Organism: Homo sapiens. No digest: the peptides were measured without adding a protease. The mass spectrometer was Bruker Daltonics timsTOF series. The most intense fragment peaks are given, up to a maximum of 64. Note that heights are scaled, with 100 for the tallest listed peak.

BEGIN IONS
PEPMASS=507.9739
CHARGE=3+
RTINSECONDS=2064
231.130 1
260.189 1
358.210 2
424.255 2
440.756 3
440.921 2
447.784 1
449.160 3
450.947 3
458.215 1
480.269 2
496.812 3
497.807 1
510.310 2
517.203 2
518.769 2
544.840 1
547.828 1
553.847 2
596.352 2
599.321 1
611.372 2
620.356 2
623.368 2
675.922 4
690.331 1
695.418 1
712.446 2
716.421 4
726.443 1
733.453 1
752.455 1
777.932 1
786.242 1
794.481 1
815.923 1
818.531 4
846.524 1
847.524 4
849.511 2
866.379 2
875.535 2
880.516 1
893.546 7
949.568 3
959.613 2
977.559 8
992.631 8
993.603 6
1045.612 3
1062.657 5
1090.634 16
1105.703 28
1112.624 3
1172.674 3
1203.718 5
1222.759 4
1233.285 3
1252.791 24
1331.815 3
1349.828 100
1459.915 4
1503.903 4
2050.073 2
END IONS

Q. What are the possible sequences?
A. ATPFLVVRHQLLK
Confidence in the match: secure

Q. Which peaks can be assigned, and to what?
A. 260.189: y2+ | 358.210: int PFL | 496.812: y8++ | 544.840: y9-NH3++ | 611.372: b6-H2O+ | 623.368: b11-NH3++ | 712.446: int PFLVVR | 794.481: y6+ | 893.546: y7+ | 992.631: y8+ | 1105.703: y9+ | 1252.791: y10+ | 1349.828: y11+